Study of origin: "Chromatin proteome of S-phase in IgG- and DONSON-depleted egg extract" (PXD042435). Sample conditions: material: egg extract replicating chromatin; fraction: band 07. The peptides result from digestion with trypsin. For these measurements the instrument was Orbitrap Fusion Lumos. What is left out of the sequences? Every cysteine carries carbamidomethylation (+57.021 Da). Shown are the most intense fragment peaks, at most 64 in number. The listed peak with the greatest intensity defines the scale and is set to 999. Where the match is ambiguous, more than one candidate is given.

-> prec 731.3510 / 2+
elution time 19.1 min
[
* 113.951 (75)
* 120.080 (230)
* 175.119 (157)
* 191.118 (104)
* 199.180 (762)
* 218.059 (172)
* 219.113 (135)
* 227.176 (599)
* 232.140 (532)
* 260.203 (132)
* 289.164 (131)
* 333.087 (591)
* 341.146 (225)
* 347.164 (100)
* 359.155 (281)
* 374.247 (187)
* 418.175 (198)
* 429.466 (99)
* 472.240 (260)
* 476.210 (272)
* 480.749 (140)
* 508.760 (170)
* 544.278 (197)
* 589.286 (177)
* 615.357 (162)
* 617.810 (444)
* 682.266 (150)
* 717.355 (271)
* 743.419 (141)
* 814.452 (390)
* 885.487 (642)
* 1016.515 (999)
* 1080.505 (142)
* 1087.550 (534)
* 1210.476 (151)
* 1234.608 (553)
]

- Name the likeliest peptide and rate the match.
  1. CGDLMAAQQVVNR (very strong)

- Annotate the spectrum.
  {"y1": 175.119, "b2": 218.059, "y2": 289.164, "b3": 333.087, "y5": 615.357, "y6": 743.419, "y7": 814.452, "y8": 885.487}

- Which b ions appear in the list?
  b2 and b3.

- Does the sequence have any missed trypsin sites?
  No.

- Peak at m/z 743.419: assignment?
  At m/z 743.419 the ion is y6, which denotes the last 6 residues (QQVVNR), charge 1+.